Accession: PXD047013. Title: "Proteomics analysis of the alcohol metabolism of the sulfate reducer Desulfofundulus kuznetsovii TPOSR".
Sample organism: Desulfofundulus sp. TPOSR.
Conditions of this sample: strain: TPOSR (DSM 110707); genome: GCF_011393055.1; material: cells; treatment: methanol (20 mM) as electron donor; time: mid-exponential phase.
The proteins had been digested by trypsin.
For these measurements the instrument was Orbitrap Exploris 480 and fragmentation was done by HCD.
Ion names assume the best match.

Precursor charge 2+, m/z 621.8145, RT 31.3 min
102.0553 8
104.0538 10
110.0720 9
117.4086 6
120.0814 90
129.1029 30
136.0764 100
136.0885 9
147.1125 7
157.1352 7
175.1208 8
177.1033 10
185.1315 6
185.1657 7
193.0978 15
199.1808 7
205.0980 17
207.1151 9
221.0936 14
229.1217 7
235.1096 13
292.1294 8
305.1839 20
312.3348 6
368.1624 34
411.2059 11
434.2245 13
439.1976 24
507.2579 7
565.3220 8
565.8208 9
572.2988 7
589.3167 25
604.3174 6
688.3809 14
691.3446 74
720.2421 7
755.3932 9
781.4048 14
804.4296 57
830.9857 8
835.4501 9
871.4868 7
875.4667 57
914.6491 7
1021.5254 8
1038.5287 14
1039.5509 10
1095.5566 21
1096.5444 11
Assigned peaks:
- y1 +K, 147.1125
- y3 +GT, 305.1839
- y4 +E, 434.2245
- y6 +AW, 691.3446
- y7 +I, 804.4296
- y8 +A, 875.4667
- y9 +Y, 1038.5287
- y10 +G, 1095.5566
- b2 +FG, 205.0980
- b3 +Y, 368.1624
- b4 +A, 439.1976
- y1-H2O, 129.1029
- a2, 177.1033
- a4, 411.2059
- internal AI-CO, 157.1352
- internal AI, 185.1315
- internal GY-CO, 193.0978
- internal YA-CO, 207.1151
- internal GY, 221.0936
- internal YA, 235.1096
- internal GYA, 292.1294
- imm(E), 102.0553
- imm(F), 120.0814
- imm(Y), 136.0764
Candidate: FGYAIAWEGTK, firm
Modified residues: none
Elemental formula: C60H83N13O16
Monoisotopic mass: 1241.6081 Da
Precursor error: +5.1 ppm
Share of listed intensity explained: 74%
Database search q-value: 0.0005
Precursor neutral mass: 1241.614 Da